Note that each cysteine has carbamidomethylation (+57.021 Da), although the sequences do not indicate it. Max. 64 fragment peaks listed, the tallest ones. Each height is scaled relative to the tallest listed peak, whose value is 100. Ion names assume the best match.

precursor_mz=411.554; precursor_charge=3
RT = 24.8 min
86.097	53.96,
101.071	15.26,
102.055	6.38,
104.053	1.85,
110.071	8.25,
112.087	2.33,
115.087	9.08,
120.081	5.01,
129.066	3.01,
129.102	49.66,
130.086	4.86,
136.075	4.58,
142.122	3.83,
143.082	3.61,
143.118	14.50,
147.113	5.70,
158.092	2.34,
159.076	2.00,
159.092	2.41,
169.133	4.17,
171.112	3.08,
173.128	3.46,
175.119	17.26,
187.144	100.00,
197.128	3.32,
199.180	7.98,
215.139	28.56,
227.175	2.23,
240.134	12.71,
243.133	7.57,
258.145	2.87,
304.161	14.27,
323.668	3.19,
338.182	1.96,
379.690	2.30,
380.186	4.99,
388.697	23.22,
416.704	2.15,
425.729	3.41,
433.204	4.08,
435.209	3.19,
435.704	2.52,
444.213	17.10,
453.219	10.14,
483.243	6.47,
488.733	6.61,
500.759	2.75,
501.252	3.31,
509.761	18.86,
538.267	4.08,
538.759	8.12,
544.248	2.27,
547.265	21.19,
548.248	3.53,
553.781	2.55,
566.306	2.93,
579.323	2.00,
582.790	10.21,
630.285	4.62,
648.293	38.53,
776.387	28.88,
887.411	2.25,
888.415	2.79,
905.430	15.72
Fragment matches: y1 (175.119), y2 (304.161), y3 (433.204), y5 (648.293), y6 (776.387), y6++ (388.697), y7 (905.430), y7++ (453.219), y8++ (509.761), y9++ (566.306), b2 (215.139), y1-NH3 (158.092), y5-H2O (630.285), y6-H2O++ (379.690), y6-NH3++ (380.186), y7-H2O++ (444.213), y8-H2O++ (500.759), y8-NH3++ (501.252), b2-H2O (197.128), a2 (187.144), internal LI-CO (199.180), internal LI (227.175), internal EK-H2O (240.134), internal IE (243.133), internal EK (258.145), imm L/I (86.097), imm E (102.055), imm R-NH3 (112.087)
Candidates, best first:
- TLIEKTNEER (99%)
Mods: none | Molecular formula: C51H89N15O20 | Calculated monoisotopic mass: 1231.6408 Da | Backbone bonds with an ion: 8 of 9 | Protein: Clusterin (CLU, P10909) | Residues: 58-67 | Neutral mass: 1231.640 Da | Stretches of unproven order: T6-N7

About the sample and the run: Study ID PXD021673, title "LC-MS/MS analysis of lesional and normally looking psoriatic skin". Sample: Homo sapiens. Sample details: material: healthy skin; clinical group: healthy volunteer. Enzyme used for proteolysis: trypsin. Instrument used: Q Exactive. Fragmentation used: HCD.